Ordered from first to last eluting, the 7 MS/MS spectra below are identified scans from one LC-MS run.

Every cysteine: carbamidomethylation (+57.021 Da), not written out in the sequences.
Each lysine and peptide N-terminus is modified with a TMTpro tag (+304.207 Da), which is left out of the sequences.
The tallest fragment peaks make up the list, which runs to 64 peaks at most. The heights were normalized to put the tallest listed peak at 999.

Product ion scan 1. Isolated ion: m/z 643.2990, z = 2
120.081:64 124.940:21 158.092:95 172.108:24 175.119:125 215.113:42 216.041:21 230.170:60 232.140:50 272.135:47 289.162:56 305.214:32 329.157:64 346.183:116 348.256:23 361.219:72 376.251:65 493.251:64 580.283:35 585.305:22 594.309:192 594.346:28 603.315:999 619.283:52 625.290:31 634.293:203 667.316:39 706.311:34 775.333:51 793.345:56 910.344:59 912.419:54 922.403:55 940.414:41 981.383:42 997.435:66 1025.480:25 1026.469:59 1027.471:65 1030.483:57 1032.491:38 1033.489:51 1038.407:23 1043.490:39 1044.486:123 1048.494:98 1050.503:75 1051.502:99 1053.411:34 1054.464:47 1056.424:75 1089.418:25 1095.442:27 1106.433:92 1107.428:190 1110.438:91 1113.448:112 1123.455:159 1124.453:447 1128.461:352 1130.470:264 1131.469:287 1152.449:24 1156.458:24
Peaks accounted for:
175.12 → y1
232.14 → y2
289.16 → y3
346.18 → y4
493.25 → y5
580.28 → y6
667.32 → y7
910.34 → y8
376.25 → b1
619.28 → b2
706.31 → b3
793.35 → b4
940.41 → b5
997.44 → b6
1054.46 → b7
158.09 → y1-NH3
215.11 → y2-NH3
272.14 → y3-NH3
329.16 → y4-NH3
775.33 → b4-H2O
922.40 → b5-H2O
348.26 → a1
912.42 → a5
594.31 → prec-H3PO4²⁺
634.29 → prec-H2O²⁺
120.08 → F immonium
216.04 → Y(ph) immonium
305.21 → tag ion
Sequence: AY[Phospho]SSFGGGR (firm)

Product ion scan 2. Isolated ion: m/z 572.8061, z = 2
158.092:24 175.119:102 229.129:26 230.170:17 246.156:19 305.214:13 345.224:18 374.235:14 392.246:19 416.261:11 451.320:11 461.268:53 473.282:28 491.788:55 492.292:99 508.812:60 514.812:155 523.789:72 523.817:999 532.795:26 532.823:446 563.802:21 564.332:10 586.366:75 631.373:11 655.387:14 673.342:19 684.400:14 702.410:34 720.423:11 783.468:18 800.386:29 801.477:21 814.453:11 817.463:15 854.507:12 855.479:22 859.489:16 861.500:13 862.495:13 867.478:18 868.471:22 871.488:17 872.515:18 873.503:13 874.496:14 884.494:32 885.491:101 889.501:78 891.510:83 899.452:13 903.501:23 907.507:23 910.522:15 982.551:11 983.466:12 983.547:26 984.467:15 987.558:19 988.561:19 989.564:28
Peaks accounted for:
175.12 → y1
246.16 → y2
345.22 → y3
416.26 → y4
473.28 → y5
586.37 → y6
392.25 → b1
800.39 → b5
899.45 → b6
158.09 → y1-NH3
229.13 → y2-NH3
655.39 → y7-H3PO4
461.27 → b2-H3PO4
631.37 → b4-H3PO4
702.41 → b5-H3PO4
801.48 → b6-H3PO4
872.52 → b7-H3PO4
523.82 → prec-H3PO4²⁺
563.80 → prec-H2O²⁺
305.21 → tag ion
Sequence: SS[Phospho]LGAVAR (good)

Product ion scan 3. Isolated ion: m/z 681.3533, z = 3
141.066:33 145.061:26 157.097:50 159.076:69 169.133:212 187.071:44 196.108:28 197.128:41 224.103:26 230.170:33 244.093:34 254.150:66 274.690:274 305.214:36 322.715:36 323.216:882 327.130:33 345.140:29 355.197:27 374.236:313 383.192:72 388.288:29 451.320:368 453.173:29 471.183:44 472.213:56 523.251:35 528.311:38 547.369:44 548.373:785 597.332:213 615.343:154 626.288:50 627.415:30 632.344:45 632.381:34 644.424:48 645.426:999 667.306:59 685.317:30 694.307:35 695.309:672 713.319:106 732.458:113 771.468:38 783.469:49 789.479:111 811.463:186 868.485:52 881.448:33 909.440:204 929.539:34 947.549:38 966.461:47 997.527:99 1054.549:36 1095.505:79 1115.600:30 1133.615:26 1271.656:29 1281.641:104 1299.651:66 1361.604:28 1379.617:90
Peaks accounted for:
451.32 → y1
548.37 → y2
274.69 → y2²⁺
645.43 → y3
323.22 → y3²⁺
732.46 → y4
789.48 → y5
947.55 → y7
1133.62 → y9
472.21 → b1
626.29 → b3
713.32 → b4
909.44 → b6
966.46 → b7
1095.51 → b8
627.42 → y3-H2O
771.47 → y5-H2O
929.54 → y7-H2O
1115.60 → y9-H2O
528.31 → b3-H3PO4
615.34 → b4-H3PO4
695.31 → b4-H2O
811.46 → b6-H3PO4
868.49 → b7-H3PO4
997.53 → b8-H3PO4
1054.55 → b9-H3PO4
1299.65 → b12-H3PO4
1379.62 → b12-H2O
881.45 → a6
141.07 → internal GT-H2O
145.06 → internal GS
157.10 → internal VG
159.08 → internal GT
169.13 → internal PV-CO
187.07 → internal GE
197.13 → internal PV
244.09 → internal GEG
254.15 → internal PVG
345.14 → internal GEGT
383.19 → internal PVGE
305.21 → tag ion
Sequence: S[Phospho]PGSPVGEGTGSPPK (firm)

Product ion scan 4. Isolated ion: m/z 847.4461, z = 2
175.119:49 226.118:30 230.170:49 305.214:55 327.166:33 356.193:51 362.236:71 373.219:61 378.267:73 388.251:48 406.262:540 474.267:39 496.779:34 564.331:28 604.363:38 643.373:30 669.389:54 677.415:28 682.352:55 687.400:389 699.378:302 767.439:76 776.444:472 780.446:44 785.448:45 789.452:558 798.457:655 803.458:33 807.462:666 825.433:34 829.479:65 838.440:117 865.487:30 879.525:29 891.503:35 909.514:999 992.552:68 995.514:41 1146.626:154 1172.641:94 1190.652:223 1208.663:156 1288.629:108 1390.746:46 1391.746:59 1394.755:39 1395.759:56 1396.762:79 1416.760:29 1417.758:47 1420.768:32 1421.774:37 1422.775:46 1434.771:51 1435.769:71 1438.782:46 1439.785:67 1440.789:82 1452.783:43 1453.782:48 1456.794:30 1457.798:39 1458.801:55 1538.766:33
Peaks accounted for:
175.12 → y1
373.22 → y3
474.27 → y4
699.38 → y6
909.51 → y8
1288.63 → y11
406.26 → b1
604.36 → b3
995.51 → b6
356.19 → y3-NH3
682.35 → y6-NH3
891.50 → y8-H2O
992.55 → y9-H3PO4
496.78 → y9-H3PO4²⁺
1190.65 → y11-H3PO4
687.40 → b4-H3PO4
378.27 → a1
798.46 → prec-H3PO4²⁺
838.44 → prec-H2O²⁺
226.12 → internal PQ
327.17 → internal PQT
305.21 → tag ion
Sequence: TPTT[Phospho]PLPQTPTR (firm)

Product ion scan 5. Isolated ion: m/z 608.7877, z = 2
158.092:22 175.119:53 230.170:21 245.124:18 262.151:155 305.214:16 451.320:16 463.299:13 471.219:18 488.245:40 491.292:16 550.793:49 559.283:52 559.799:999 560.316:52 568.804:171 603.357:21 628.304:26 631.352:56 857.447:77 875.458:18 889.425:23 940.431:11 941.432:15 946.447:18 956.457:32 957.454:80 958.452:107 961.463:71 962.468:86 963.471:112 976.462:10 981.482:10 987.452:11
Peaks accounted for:
175.12 → y1
262.15 → y2
488.25 → y4
559.28 → y5
491.29 → b1
158.09 → y1-NH3
245.12 → y2-NH3
471.22 → y4-NH3
628.30 → y6-H3PO4
560.32 → b2-H3PO4
631.35 → b3-H3PO4
857.45 → b5-H3PO4
463.30 → a1
559.80 → prec-H3PO4²⁺
305.21 → tag ion
Sequence: WS[Phospho]APESR (firm)

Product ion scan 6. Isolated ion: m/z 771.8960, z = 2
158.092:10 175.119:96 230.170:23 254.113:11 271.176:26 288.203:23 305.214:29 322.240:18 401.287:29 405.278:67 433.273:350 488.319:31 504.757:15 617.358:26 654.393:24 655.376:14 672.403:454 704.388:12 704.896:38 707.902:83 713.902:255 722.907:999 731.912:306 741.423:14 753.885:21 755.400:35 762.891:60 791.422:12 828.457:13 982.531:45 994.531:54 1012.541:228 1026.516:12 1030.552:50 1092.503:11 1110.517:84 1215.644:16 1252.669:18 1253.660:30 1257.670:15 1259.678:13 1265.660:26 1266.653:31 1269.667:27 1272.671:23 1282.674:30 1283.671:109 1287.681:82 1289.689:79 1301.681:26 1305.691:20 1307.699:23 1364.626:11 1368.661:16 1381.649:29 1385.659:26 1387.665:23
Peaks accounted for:
175.12 → y1
288.20 → y2
401.29 → y3
488.32 → y4
672.40 → y6
1110.52 → y10
433.27 → b1
617.36 → b3
704.39 → b4
1368.66 → b10
158.09 → y1-NH3
271.18 → y2-NH3
654.39 → y6-H2O
655.38 → y6-NH3
741.42 → y7-H3PO4
828.46 → y8-H3PO4
1012.54 → y10-H3PO4
1092.50 → y10-H2O
405.28 → a1
722.91 → prec-H3PO4²⁺
762.89 → prec-H2O²⁺
305.21 → tag ion
Sequence: QPSSS[Phospho]PSSIIR (firm)

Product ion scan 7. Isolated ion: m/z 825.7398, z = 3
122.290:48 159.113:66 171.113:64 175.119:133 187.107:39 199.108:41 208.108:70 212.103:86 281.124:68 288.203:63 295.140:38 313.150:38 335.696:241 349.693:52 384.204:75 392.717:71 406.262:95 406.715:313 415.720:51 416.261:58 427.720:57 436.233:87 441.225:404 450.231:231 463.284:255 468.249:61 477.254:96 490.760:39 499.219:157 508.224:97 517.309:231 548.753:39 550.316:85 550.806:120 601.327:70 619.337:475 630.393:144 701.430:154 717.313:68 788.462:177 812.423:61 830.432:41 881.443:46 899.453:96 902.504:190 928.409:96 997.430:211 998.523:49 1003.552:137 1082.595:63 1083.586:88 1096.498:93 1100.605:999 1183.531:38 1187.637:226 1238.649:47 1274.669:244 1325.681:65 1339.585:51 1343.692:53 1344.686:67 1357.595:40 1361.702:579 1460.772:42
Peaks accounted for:
175.12 → y1
288.20 → y2
416.26 → y3
517.31 → y4
630.39 → y5
701.43 → y6
788.46 → y7
902.50 → y8
1003.55 → y9
1100.61 → y10
550.81 → y10²⁺
1187.64 → y11
1274.67 → y12
1361.70 → y13
1460.77 → y14
406.26 → b1
463.28 → b2
550.32 → b3
717.31 → b4
928.41 → b6
1082.60 → y10-H2O
1083.59 → y10-NH3
1343.69 → y13-H2O
1344.69 → y13-NH3
619.34 → b4-H3PO4
830.43 → b6-H3PO4
997.43 → b7-H2O
1096.50 → b8-H2O
1183.53 → b9-H2O
1357.60 → b11-H2O
159.11 → internal SV-CO
171.11 → internal PT-CO
187.11 → internal SV
199.11 → internal PT
212.10 → internal PN
295.14 → internal PTN-H2O
313.15 → internal PTN
Sequence: TGSS[Phospho]PNSVSSSPTNSAITQLR (firm)

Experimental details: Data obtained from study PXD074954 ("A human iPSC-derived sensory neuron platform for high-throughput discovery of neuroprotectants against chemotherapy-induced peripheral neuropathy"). Sample source (organism): Homo sapiens. Experimental condition: run type: fraction series; extract: Fe-NTA phosphopeptide enrichment; fraction: 2. Enzyme used for proteolysis: trypsin. Spectra from Orbitrap Ascend, fragmentation method HCD.